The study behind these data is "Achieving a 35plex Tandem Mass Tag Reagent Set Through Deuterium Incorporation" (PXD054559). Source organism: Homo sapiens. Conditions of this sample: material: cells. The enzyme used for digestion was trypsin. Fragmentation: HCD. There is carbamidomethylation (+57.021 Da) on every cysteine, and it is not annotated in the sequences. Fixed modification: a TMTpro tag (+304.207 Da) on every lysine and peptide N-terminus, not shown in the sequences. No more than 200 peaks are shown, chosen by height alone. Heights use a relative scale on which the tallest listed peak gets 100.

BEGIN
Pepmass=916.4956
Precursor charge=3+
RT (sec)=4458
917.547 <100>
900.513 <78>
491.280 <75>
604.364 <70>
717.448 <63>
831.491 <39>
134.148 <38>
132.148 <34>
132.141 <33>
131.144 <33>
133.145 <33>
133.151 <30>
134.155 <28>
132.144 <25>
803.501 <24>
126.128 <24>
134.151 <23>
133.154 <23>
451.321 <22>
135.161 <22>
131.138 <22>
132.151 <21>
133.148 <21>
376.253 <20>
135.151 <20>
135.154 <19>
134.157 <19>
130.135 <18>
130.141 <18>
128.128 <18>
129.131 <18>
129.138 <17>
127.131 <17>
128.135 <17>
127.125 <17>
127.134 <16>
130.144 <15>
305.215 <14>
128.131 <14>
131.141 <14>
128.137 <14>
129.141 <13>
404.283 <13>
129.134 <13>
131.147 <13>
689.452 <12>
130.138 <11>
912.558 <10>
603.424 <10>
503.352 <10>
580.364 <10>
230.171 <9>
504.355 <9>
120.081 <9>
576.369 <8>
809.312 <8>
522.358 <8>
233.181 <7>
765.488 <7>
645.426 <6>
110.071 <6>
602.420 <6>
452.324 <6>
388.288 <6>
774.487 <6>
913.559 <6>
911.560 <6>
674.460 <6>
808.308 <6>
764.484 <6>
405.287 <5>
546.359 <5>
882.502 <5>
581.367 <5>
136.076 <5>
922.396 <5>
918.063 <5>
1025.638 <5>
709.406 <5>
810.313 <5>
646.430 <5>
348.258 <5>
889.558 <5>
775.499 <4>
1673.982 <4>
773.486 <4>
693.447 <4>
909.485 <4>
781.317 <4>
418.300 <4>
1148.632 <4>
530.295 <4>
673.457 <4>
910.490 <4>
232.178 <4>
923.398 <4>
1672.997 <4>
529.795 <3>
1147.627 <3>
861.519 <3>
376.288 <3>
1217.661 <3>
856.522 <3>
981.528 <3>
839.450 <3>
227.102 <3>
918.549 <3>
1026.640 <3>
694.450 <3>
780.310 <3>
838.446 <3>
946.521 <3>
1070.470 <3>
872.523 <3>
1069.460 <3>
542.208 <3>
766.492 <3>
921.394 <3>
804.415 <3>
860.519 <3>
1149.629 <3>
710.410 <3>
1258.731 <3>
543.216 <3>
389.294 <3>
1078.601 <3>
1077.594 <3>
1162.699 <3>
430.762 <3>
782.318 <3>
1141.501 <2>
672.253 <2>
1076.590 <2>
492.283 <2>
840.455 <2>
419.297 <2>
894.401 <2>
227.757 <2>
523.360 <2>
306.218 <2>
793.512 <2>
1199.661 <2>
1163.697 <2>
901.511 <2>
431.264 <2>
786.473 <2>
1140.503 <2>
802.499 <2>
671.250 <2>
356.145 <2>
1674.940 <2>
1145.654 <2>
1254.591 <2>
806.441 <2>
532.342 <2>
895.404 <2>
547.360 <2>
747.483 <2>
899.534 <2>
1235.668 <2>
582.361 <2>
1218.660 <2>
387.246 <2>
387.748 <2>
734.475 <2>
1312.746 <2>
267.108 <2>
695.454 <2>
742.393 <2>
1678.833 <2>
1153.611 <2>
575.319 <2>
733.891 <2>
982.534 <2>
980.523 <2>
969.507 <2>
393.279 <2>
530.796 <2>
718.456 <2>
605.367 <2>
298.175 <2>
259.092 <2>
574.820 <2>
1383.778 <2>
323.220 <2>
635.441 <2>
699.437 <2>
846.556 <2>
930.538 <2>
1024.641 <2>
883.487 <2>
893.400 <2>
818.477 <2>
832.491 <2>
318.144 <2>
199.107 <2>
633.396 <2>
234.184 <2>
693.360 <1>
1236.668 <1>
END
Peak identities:
  451.321 y1+
  580.364 y2+
  709.406 y3+
  838.446 y4+
  909.485 y5+
  980.523 y6+
  418.300 b1+
  546.359 b2+
  645.426 b3+
  773.486 b4+
  860.519 b5+
  1076.590 b7+
  1147.627 b8+
  120.081 imm. F
  305.215 cleaved tag
  126.128 reporter ion
  127.125 reporter ion
  127.131 reporter ion
  127.134 reporter ion
  128.128 reporter ion
  128.131 reporter ion
  128.135 reporter ion
  128.137 reporter ion
  129.131 reporter ion
  129.134 reporter ion
  129.138 reporter ion
  129.141 reporter ion
  130.135 reporter ion
  130.138 reporter ion
  130.141 reporter ion
  130.144 reporter ion
  131.138 reporter ion
  131.141 reporter ion
  131.144 reporter ion
  131.147 reporter ion
  132.141 reporter ion
  132.144 reporter ion
  132.148 reporter ion
  132.151 reporter ion
  133.145 reporter ion
  133.148 reporter ion
  133.151 reporter ion
  133.154 reporter ion
  134.148 reporter ion
  134.151 reporter ion
  134.155 reporter ion
  134.157 reporter ion
  135.151 reporter ion
  135.154 reporter ion
  135.161 reporter ion
  306.218 cleaved tag M+1
  452.324 y1+ M+1
  547.360 b2+ M+1
  581.367 y2+ M+1
  646.430 b3+ M+1
  710.410 y3+ M+1
  839.450 y4+ M+1
  840.455 y4+ M+2
  910.490 y5+ M+1
  1077.594 b7+ M+1
  1078.601 b7+ M+2
  1148.632 b8+ M+1
  1149.629 b8+ M+2
Best match: IQVQSSEASFTLTAAAEEEK
Match confidence: good, 90%
Not ruled out: none
PTMs: only the fixed ones | Elemental formula: C107[13C]14H197N25[15N]4O42 | Theoretical neutral mass: 2746.4522 Da | Mass error: +4.6 ppm | Matched intensity: 49% | Bond coverage: 13 of 19 | Precursor neutral mass: 2746.465 Da